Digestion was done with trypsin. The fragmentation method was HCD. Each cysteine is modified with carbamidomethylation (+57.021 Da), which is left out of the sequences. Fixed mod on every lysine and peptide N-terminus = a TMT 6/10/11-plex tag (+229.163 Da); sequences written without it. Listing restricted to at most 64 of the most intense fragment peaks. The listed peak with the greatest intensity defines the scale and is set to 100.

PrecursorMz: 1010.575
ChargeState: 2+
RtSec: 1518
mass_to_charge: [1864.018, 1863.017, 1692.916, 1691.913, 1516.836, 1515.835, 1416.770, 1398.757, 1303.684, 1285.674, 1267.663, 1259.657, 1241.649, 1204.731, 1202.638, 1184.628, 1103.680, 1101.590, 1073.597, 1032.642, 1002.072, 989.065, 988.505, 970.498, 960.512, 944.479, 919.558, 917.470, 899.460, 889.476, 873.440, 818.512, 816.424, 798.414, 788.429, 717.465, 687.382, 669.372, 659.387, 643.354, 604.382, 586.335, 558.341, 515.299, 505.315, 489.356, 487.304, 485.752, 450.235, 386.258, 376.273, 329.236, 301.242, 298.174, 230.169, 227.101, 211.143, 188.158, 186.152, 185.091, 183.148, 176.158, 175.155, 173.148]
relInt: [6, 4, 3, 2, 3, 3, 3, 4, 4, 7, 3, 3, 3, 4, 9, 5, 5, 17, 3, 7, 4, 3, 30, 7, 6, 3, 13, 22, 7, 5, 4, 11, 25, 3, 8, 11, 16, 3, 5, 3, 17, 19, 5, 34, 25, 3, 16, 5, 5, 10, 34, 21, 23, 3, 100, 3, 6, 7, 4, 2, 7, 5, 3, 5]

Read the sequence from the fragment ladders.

The precursor, m/z 1010.575 with charge state 2+, has neutral mass 2019.135 Da.

y ladder from the C-terminus, baseline water + proton = 19.018:
y1 376.273: +357.255 = K(+229.16)
y2 505.315: +129.042 = E
y3 604.382: +99.067 = V
y4 717.465: +113.083 = L/I
y5 818.512: +101.047 = T
y6 919.558: +101.046 = T
y7 1032.642: +113.084 = L/I
y8 1103.680: +71.038 = A
y9 1204.731: +101.051 = T
y 1691.913: +487.182 = unidentified residues
Delta (MH+ - last y): 328.23 = V with the terminal +229.16

b series | from N-terminus | start H+ (1.007):
b1 329.236: +328.229 = V with the terminal +229.16
b2 386.258: +57.022 = G
b3 515.299: +129.041 = E
b4 586.335: +71.036 = A
b5 687.382: +101.047 = T
b6 816.424: +129.042 = E
b7 917.470: +101.046 = T
b8 988.505: +71.035 = A
b9 1101.590: +113.085 = L/I
b10 1202.638: +101.048 = T
b11 1303.684: +101.046 = T
b12 1416.770: +113.086 = L/I
b13 1515.835: +99.065 = V
Delta mass, final b ion to full peptide (MH+ minus water): 486.30 = perhaps E + K(+229.16) (order unknown)

It matches VGEATETALTTLVEK, which is 2019.151 Da by calculation. The steps do not tell L from I, so the letters chosen there are not shown by the ladders.

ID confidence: 99%
Matched peaks: cleaved tag 230.169; y(1) 376.273; b(3) 515.299; b(8) 988.505; b(6) 816.424; y(2) 505.315; a(1) 301.242; b(7) 917.470; b(1) 329.236; b(4) 586.335; y(3) 604.382; b(9) 1101.590; a(3) 487.304; b(5) 687.382; y(6) 919.558; y(5) 818.512; y(4) 717.465; b(2) 386.258; b(10) 1202.638; a(6) 788.429; b(8)-H2O 970.498; b(11)-H2O 1285.674; y(7) 1032.642; b(7)-H2O 899.460; a(8) 960.512; a(7) 889.476; a(4) 558.341; a(5) 659.387; y(8) 1103.680; b(10)-H2O 1184.628; y(9) 1204.731; b(12)-H2O 1398.757; b(11) 1303.684; a(9) 1073.597; b(13) isotope 1516.836; y(14) isotope 1692.916; b(5)-H2O 669.372; b(13) 1515.835; b(6)-H2O 798.414; b(12) 1416.770; y(14) 1691.913